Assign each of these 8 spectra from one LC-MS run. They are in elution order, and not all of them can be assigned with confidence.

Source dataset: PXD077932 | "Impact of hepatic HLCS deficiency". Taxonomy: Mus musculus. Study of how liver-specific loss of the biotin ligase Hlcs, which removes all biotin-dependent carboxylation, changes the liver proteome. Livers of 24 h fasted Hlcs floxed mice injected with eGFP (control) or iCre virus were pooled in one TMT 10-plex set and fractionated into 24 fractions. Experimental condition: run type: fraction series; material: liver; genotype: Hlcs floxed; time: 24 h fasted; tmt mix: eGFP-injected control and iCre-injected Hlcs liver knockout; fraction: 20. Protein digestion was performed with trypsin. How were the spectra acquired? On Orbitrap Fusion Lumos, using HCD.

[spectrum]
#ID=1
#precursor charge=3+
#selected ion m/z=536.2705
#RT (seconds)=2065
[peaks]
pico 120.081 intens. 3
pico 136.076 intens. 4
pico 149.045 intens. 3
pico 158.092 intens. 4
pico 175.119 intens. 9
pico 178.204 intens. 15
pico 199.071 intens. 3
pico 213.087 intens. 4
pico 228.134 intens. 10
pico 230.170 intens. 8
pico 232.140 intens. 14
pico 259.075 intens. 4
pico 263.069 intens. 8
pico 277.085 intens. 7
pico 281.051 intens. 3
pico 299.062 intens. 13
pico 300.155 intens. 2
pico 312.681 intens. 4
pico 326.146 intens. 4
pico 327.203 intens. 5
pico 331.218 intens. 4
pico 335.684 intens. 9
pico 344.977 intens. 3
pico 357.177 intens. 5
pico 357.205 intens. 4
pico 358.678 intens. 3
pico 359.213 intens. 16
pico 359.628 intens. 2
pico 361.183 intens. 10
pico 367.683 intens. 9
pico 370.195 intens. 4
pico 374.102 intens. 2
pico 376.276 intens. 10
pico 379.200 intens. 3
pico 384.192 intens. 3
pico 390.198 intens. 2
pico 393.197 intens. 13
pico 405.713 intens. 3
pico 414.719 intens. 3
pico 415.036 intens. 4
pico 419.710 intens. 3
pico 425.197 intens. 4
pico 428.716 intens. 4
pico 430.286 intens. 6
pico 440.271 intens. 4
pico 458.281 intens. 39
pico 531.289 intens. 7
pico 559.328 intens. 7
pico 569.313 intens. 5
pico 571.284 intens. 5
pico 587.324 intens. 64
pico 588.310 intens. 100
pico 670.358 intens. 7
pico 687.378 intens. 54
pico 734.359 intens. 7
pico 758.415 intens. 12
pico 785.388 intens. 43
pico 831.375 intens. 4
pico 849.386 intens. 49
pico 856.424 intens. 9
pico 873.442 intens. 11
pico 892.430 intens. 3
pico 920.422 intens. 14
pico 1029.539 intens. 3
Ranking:
* [TMT6plex]-EVEM[Oxidation]DAVGK[Acetyl]EGR | 90%
Share of listed intensity explained: 80%; Protein's organism: Mus musculus; Observed mass: 1605.790 Da; Order not shown by the fragments: none
Matched peaks: [(158.092, "y1-NH3"), (175.119, "y1"), (228.134, "int. GK[Acetyl]"), (230.170, "cleaved tag"), (232.140, "y2"), (259.075, "int. EM[Oxidation]-H2O"), (263.069, "int. M[Oxidation]D"), (277.085, "int. EM[Oxidation]"), (300.155, "int. K[Acetyl]E"), (327.203, "int. VGK[Acetyl]"), (331.218, "a1"), (357.177, "int. GK[Acetyl]E"), (359.213, "b1"), (361.183, "y3"), (428.716, "y8-NH3^2+"), (430.286, "a2"), (440.271, "b2-H2O"), (458.281, "b2"), (531.289, "y4"), (559.328, "a3"), (569.313, "b3-H2O"), (571.284, "y5-NH3"), (587.324, "b3"), (588.310, "y5"), (670.358, "y6-NH3"), (687.378, "y6"), (734.359, "b4"), (758.415, "y7"), (785.388, "b5-CH4SO"), (831.375, "b5-H2O"), (849.386, "b5"), (856.424, "y8-NH3"), (873.442, "y8"), (892.430, "a6"), (920.422, "b6")]

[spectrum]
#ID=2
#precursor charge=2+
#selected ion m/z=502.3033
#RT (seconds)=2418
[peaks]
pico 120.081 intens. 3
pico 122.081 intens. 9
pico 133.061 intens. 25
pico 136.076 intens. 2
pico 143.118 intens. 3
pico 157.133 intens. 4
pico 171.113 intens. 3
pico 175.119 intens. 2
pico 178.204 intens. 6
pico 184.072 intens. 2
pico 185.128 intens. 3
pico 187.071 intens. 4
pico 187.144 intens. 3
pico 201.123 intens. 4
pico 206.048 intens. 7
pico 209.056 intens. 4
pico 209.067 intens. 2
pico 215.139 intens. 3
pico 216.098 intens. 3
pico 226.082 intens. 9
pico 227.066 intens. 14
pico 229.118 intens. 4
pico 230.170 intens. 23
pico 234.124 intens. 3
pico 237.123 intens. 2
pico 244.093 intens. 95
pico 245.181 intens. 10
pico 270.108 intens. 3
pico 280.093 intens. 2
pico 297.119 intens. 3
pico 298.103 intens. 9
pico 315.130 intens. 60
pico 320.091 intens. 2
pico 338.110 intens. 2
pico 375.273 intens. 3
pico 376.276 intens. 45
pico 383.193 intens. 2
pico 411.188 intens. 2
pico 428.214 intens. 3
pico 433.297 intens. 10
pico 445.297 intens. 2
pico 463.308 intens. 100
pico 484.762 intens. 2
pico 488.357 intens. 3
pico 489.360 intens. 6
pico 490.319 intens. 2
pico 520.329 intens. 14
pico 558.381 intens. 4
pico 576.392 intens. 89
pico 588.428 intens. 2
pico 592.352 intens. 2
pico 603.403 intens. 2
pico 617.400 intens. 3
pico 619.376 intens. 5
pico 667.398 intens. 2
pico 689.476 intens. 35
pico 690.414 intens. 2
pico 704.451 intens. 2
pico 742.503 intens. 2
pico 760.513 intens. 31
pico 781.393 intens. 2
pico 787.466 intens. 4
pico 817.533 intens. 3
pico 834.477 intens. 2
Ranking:
* DQALLSK[TMT6plex] | 99%
Share of listed intensity explained: 75%; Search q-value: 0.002; Protein's organism: Mus musculus; Observed mass: 1002.592 Da; Order not shown by the fragments: D1-Q2
Matched peaks: [(157.133, "int. AL-CO"), (185.128, "int. AL"), (201.123, "int. LS"), (216.098, "a2"), (226.082, "b2-H2O"), (227.066, "b2-NH3"), (230.170, "cleaved tag"), (244.093, "b2"), (297.119, "b3-H2O"), (298.103, "b3-NH3"), (315.130, "b3"), (376.276, "y1"), (411.188, "b4-NH3"), (428.214, "b4"), (445.297, "y2-H2O"), (463.308, "y2"), (558.381, "y3-H2O"), (576.392, "y3"), (689.476, "y4"), (742.503, "y5-H2O"), (760.513, "y5")]

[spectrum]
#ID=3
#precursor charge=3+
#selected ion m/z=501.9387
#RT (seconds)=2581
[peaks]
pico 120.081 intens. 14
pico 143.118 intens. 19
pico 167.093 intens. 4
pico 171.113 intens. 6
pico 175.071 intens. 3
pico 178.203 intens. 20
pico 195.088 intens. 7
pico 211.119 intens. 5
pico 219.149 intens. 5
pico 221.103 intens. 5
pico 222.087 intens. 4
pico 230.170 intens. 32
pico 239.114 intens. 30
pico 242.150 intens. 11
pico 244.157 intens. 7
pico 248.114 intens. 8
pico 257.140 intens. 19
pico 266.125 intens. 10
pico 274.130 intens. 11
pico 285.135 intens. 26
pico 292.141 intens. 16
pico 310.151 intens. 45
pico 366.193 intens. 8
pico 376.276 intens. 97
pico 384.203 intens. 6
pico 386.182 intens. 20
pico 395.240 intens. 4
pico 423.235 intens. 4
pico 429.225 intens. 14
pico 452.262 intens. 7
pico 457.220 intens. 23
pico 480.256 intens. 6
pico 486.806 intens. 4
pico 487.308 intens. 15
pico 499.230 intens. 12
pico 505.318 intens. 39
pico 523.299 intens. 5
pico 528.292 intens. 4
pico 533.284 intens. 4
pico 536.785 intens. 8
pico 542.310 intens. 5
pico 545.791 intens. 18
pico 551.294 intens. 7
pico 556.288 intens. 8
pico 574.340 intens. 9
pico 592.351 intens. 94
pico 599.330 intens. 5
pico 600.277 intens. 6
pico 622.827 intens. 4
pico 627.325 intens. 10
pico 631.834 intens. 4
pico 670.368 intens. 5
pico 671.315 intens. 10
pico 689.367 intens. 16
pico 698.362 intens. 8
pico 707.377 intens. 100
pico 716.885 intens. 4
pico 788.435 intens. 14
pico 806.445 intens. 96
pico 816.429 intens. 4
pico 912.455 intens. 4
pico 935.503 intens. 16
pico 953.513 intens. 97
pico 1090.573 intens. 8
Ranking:
* AGIATHFVDSEK[TMT6plex] | 99%
Share of listed intensity explained: 85%; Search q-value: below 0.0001; Protein's organism: Mus musculus; Observed mass: 1502.794 Da; Order not shown by the fragments: G2-I3, A4-T5
Matched peaks: [(120.081, "Imm-F"), (143.118, "int. GI-CO"), (171.113, "int. GI"), (211.119, "int. TH-CO"), (221.103, "int. TH-H2O"), (230.170, "cleaved tag"), (239.114, "int. TH"), (242.150, "b3"), (244.157, "y2-H2O^2+"), (257.140, "int. HF-CO"), (285.135, "int. HF"), (292.141, "int. ATH-H2O"), (310.151, "int. ATH"), (376.276, "y1"), (384.203, "int. HFV"), (386.182, "int. THF"), (423.235, "int. IATH"), (457.220, "int. ATHF"), (487.308, "y2-H2O"), (499.230, "int. HFVD"), (505.318, "y2"), (523.299, "a6"), (533.284, "b6-H2O"), (536.785, "y7-H2O^2+"), (545.791, "y7^2+"), (551.294, "b6"), (574.340, "y3-H2O"), (592.351, "y3"), (622.827, "y9-H2O^2+"), (631.834, "y9^2+"), (670.368, "a7"), (689.367, "y4-H2O"), (698.362, "b7"), (707.377, "y4"), (716.885, "y11^2+"), (788.435, "y5-H2O"), (806.445, "y5"), (912.455, "b9"), (935.503, "y6-H2O"), (953.513, "y6"), (1090.573, "y7")]

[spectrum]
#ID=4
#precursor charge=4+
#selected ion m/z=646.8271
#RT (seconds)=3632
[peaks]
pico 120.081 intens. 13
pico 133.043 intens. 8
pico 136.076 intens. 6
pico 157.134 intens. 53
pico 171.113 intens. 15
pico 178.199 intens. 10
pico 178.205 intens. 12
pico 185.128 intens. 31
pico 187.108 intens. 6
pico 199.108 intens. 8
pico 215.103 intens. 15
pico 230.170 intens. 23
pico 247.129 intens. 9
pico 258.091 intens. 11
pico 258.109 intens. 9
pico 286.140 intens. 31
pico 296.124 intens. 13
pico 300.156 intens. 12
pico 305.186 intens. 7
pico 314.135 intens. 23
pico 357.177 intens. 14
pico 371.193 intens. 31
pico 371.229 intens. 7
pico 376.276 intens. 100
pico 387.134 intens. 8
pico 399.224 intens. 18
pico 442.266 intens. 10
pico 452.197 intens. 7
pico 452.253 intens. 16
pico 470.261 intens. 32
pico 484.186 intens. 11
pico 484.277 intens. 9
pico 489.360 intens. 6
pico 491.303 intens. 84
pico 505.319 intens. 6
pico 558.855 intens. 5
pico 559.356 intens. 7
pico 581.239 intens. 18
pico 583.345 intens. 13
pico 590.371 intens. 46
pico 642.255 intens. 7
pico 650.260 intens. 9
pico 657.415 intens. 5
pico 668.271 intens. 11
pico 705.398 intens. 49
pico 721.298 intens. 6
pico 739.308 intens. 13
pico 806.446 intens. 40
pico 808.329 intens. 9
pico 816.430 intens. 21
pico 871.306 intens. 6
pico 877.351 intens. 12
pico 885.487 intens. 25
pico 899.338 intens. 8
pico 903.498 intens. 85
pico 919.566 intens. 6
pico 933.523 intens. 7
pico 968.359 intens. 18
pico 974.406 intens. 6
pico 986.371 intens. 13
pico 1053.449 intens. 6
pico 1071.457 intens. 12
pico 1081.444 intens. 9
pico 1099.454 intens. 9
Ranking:
* AIVDALPPPC[Carbamidomethyl]ESAC[Carbamidomethyl]SLPTDVDK[TMT6plex] | 90%
Share of listed intensity explained: 72%; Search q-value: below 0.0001; Protein's organism: Mus musculus; Observed mass: 2583.279 Da; Order not shown by the fragments: A1-I2, V3-D4, P7-L16
Matched peaks: [(133.043, "Imm-C(cam)"), (157.134, "a2"), (171.113, "int. PT-CO"), (185.128, "b2"), (187.108, "int. VD-CO"), (199.108, "int. PT"), (215.103, "int. VD"), (230.170, "cleaved tag"), (258.091, "int. PC[Carbamidomethyl]"), (286.140, "int. VDA"), (296.124, "int. PTD-H2O"), (300.156, "int. DAL"), (314.135, "int. PTD"), (371.229, "a4"), (376.276, "y1"), (387.134, "int. PC[Carbamidomethyl]E"), (399.224, "b4"), (442.266, "a5"), (452.197, "int. PPPC[Carbamidomethyl]"), (452.253, "y6^2+"), (470.261, "b5"), (484.186, "int. PPC[Carbamidomethyl]E"), (491.303, "y2"), (581.239, "int. PPPC[Carbamidomethyl]E"), (583.345, "b6"), (590.371, "y3"), (642.255, "int. PPC[Carbamidomethyl]ESA"), (668.271, "int. PPPC[Carbamidomethyl]ES"), (705.398, "y4"), (806.446, "y5"), (885.487, "y6-H2O"), (903.498, "y6")]

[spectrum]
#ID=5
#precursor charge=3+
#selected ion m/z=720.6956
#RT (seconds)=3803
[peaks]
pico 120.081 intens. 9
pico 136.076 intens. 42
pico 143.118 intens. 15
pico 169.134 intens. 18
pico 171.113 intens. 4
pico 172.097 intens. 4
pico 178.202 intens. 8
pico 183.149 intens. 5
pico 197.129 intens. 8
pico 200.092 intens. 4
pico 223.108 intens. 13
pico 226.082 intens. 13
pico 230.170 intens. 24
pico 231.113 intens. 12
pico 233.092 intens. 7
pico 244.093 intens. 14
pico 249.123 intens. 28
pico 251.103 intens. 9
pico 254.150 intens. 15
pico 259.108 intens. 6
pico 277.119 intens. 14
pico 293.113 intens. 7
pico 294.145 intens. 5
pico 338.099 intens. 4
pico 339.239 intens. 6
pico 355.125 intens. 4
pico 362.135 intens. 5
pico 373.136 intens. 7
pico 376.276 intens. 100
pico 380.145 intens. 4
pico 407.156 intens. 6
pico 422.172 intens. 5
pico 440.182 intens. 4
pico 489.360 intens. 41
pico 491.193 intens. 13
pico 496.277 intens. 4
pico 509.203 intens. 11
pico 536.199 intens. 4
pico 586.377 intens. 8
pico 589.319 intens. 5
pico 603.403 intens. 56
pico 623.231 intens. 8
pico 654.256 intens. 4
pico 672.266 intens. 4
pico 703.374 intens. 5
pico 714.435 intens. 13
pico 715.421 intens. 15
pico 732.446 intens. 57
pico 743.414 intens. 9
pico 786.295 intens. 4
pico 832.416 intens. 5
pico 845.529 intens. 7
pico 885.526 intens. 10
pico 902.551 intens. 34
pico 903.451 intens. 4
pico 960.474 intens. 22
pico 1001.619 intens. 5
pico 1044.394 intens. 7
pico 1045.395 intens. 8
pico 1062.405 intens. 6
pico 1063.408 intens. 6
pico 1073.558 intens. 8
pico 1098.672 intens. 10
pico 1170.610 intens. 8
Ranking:
* EFYSYENEPVGIENLK[TMT6plex] | 99%
Share of listed intensity explained: 83%; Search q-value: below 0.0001; Protein's organism: Mus musculus; Observed mass: 2159.065 Da; Order not shown by the fragments: E1-F2, S4-E8
Matched peaks: [(120.081, "Imm-F"), (136.076, "Imm-Y"), (143.118, "int. GI-CO"), (169.134, "int. PV-CO"), (171.113, "int. GI"), (197.129, "int. PV"), (223.108, "int. YS-CO"), (226.082, "int. EN-H2O"), (230.170, "cleaved tag"), (233.092, "int. YS-H2O"), (244.093, "int. EN"), (249.123, "a2"), (251.103, "int. YS"), (254.150, "int. PVG"), (259.108, "b2-H2O"), (277.119, "b2"), (293.113, "int. YE"), (355.125, "int. ENE-H2O"), (362.135, "int. SYE-H2O"), (373.136, "int. ENE"), (376.276, "y1"), (380.145, "int. SYE"), (407.156, "int. YEN"), (422.172, "b3-H2O"), (440.182, "b3"), (489.360, "y2"), (496.277, "int. PVGIE"), (509.203, "b4-H2O"), (536.199, "int. YENE"), (586.377, "y3-NH3"), (603.403, "y3"), (672.266, "b5-H2O"), (714.435, "y4-H2O"), (715.421, "y4-NH3"), (732.446, "y4"), (845.529, "y5"), (885.526, "y6-NH3"), (902.551, "y6"), (1001.619, "y7"), (1044.394, "b8-H2O"), (1045.395, "b8-H2O iso1"), (1062.405, "b8"), (1063.408, "b8 iso1"), (1098.672, "y8")]

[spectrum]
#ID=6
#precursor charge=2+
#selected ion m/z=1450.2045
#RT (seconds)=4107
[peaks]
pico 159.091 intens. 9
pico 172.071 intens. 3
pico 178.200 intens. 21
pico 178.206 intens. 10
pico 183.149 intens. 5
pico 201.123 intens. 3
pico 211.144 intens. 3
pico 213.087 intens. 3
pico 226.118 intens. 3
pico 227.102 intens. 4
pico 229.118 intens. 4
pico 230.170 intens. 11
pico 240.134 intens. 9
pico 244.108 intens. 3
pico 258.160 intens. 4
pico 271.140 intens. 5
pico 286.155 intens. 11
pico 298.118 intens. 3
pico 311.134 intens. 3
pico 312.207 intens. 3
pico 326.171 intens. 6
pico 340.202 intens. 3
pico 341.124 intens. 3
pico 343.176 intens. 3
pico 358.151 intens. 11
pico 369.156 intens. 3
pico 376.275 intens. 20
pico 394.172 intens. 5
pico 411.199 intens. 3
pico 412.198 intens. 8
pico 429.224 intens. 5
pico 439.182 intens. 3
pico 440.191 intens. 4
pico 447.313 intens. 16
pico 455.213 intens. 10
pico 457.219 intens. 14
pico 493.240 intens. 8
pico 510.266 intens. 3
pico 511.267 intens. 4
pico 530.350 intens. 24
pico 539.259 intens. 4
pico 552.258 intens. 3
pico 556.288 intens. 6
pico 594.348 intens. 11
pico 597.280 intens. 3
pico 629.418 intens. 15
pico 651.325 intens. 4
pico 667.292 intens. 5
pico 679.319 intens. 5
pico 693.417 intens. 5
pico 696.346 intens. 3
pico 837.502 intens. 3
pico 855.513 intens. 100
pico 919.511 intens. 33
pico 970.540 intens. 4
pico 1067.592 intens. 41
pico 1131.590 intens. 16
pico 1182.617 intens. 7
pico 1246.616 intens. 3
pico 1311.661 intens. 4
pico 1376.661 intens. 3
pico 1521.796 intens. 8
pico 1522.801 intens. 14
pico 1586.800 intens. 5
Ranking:
* VWGNVGTVEWADPIEDPDPEVM[Oxidation]AK[TMT6plex] | 90%
Share of listed intensity explained: 75%; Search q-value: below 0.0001; Protein's organism: Mus musculus; Observed mass: 2898.394 Da; Order not shown by the fragments: V1-W2, G6-E15, P17-D18, P19-E20
Matched peaks: [(159.091, "Imm-W"), (230.170, "cleaved tag"), (258.160, "a2"), (271.140, "int. GNV"), (286.155, "b2"), (326.171, "int. DPI"), (343.176, "b3"), (358.151, "int. WGN"), (376.275, "y1"), (429.224, "a4"), (439.182, "int. PDPE"), (440.191, "b4-NH3"), (447.313, "y2"), (455.213, "int. DPIE"), (457.219, "b4"), (530.350, "y3-CH4SO"), (539.259, "b5-NH3"), (556.288, "b5"), (594.348, "y3"), (629.418, "y4-CH4SO"), (667.292, "int. PIEDPD"), (693.417, "y4"), (696.346, "b7-H2O"), (855.513, "y6-CH4SO"), (919.511, "y6"), (970.540, "y7-CH4SO"), (1067.592, "y8-CH4SO"), (1131.590, "y8"), (1182.617, "y9-CH4SO"), (1246.616, "y9"), (1311.661, "y10-CH4SO"), (1521.796, "y12-CH4SO"), (1522.801, "y12-CH4SO iso1")]

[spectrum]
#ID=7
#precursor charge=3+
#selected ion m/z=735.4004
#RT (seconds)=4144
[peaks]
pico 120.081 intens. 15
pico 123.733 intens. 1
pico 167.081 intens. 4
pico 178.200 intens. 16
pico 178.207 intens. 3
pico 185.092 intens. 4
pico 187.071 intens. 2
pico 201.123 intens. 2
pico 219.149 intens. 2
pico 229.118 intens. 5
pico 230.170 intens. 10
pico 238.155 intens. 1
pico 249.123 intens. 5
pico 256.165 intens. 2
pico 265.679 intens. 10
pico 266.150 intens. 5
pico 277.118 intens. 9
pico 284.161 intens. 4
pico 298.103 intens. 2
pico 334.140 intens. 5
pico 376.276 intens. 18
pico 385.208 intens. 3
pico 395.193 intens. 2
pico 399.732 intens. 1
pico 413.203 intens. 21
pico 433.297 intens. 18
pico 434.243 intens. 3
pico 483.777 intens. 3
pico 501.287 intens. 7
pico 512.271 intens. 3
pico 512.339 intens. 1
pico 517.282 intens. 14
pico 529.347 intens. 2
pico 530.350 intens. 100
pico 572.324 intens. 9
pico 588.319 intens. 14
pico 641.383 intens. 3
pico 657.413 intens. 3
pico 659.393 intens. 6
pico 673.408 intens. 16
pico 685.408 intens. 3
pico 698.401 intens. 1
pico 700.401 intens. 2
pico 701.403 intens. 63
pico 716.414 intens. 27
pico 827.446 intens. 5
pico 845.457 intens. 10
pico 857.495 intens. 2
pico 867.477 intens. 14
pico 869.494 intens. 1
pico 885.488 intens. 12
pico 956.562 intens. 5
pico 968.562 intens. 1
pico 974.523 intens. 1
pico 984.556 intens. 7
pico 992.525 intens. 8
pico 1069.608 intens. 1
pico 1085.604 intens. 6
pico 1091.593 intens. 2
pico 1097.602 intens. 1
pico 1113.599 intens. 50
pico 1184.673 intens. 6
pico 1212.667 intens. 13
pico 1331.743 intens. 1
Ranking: none found
Observed mass: 2203.179 Da

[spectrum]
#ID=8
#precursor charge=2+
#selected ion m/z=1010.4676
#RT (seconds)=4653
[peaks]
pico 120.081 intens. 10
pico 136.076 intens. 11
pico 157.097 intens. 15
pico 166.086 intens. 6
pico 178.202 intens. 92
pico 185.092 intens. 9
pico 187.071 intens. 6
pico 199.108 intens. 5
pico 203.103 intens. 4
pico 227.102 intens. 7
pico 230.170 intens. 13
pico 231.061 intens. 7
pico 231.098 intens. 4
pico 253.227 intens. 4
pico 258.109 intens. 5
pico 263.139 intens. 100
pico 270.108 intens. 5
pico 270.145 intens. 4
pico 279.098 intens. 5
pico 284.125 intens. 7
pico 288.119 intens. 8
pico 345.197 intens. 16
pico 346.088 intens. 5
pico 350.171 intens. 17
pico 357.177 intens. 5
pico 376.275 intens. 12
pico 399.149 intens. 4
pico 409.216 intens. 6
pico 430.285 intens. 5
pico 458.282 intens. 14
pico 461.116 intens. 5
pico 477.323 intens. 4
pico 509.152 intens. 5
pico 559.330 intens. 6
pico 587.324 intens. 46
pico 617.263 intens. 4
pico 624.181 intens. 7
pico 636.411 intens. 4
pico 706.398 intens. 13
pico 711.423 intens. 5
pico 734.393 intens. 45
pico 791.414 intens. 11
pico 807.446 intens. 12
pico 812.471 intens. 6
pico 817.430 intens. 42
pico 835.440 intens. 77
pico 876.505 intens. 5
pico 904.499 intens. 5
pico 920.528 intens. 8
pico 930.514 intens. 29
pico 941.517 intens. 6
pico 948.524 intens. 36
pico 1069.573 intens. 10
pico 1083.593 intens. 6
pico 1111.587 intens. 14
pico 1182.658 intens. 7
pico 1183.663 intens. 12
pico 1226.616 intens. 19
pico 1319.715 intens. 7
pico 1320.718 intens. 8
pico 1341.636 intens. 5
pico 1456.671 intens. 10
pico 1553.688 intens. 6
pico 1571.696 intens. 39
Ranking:
* [TMT6plex]-DLEFTIYDDDDVSPF | 99%
Share of listed intensity explained: 70%; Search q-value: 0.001; Protein's organism: Mus musculus; Observed mass: 2018.921 Da; Cleavage: one end was not made by the enzyme; Order not shown by the fragments: none
Matched peaks: [(120.081, "Imm-F"), (136.076, "Imm-Y"), (157.097, "int. SP-CO"), (166.086, "y1"), (185.092, "int. SP"), (230.170, "cleaved tag"), (231.061, "int. DD"), (263.139, "y2"), (279.098, "int. YD"), (345.197, "b1"), (346.088, "int. DDD"), (350.171, "y3"), (430.285, "a2"), (458.282, "b2"), (461.116, "int. DDDD"), (509.152, "int. YDDD"), (559.330, "a3"), (587.324, "b3"), (706.398, "a4"), (734.393, "b4"), (807.446, "a5"), (817.430, "b5-H2O"), (835.440, "b5"), (920.528, "a6"), (930.514, "b6-H2O"), (948.524, "b6"), (1083.593, "a7"), (1111.587, "b7"), (1226.616, "b8"), (1341.636, "b9"), (1456.671, "b10"), (1553.688, "b11-H2O"), (1571.696, "b11")]